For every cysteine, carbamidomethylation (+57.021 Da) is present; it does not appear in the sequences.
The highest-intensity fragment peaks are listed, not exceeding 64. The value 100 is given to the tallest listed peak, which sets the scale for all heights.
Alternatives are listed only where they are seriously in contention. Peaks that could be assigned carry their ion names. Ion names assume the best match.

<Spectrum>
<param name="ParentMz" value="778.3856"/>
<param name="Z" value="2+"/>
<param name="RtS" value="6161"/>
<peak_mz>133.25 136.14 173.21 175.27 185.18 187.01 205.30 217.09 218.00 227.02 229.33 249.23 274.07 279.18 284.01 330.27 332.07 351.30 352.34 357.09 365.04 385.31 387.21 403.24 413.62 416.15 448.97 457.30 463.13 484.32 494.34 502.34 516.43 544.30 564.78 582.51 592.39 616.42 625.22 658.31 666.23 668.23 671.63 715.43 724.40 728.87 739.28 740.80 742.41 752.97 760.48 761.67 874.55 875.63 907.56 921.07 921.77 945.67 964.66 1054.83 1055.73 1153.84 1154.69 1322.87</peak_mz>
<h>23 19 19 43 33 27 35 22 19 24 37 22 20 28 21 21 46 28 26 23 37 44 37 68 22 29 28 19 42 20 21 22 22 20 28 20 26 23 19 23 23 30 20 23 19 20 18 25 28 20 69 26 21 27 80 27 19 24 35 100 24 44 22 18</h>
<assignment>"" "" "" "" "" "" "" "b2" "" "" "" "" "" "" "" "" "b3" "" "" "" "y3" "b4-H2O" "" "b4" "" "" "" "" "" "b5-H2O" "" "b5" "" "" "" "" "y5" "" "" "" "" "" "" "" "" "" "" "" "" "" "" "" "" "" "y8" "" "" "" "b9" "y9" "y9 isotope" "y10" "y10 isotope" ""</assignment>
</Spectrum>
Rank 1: TDDAVFDTVVQFAK - 99%
Modified residues: none | Formula: C70H106N16O24 | Calculated mass: 1554.7566 Da | Precursor mass error: +0.0 ppm | Bond coverage: 7 of 13 | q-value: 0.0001 | Protein: 3-hydroxyacyl-CoA dehydrogenase, putative (DR_A0143, Q9RZ10) | Location: 211-224 | Protein's organism: Deinococcus radiodurans | Measured neutral mass: 1554.757 Da | Stretches of unproven order: T1-D2, D7-V9, V10-Q11, F12-K14

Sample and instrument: Proteins were digested with trypsin. Fragmentation = HCD. The fragment scans are low resolution (about ±0.5 m/z).